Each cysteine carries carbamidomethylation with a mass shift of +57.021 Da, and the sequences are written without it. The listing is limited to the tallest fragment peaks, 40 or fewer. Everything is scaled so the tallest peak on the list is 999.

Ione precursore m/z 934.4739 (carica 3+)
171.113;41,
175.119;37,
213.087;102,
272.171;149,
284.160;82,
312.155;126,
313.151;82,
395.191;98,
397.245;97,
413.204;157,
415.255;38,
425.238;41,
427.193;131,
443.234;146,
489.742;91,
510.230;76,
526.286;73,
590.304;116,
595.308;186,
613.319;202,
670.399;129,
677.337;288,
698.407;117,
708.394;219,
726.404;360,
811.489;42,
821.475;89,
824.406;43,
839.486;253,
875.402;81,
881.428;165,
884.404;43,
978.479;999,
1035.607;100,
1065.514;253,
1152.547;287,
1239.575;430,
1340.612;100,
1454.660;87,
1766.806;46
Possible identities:
1. LPDVTSLIPVPTNNTSSSPGFSFGNPR (99%)
Modified residues: none | Molecular formula: C124H193N33O41 | Error: -1.2 ppm | Share of listed intensity explained: 92% | Cleavages seen: 19 of 26 | Protein match: NAD(P)-binding domain-containing protein (KK1_033192, A0A151RRZ0) | Organism: Cajanus cajan | Neutral mass: 2800.400 Da | Residues whose order the peaks leave open: L1-V4, P9-V10, P11-N13, G24-N25
Fragment annotation: 175.119 y1 | 213.087 internal PD | 272.171 y2 | 312.155 internal PDV | 313.151 internal PTN | 397.245 a4 | 413.204 internal PDVT | 415.255 internal TSLI | 425.238 b4 | 427.193 internal PTNN | 443.234 y4 | 489.742 y9(2+) | 526.286 b5 | 590.304 y5 | 595.308 b6-H2O | 613.319 b6 | 677.337 y6 | 698.407 a7 | 708.394 b7-H2O | 726.404 b7 | 811.489 a8 | 821.475 b8-H2O | 824.406 y7 | 839.486 b8 | 875.402 y17-NH3(2+) | 881.428 y8 | 978.479 y9 | 1035.607 b10 | 1065.514 y10 | 1152.547 y11 | 1239.575 y12 | 1340.612 y13 | 1454.660 y14 | 1766.806 y17

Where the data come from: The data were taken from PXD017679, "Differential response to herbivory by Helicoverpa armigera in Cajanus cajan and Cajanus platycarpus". The material is from Cajanus cajan. Conditions of this sample: material: leaf. The protease used was trypsin. For these measurements the instrument was Q Exactive HF.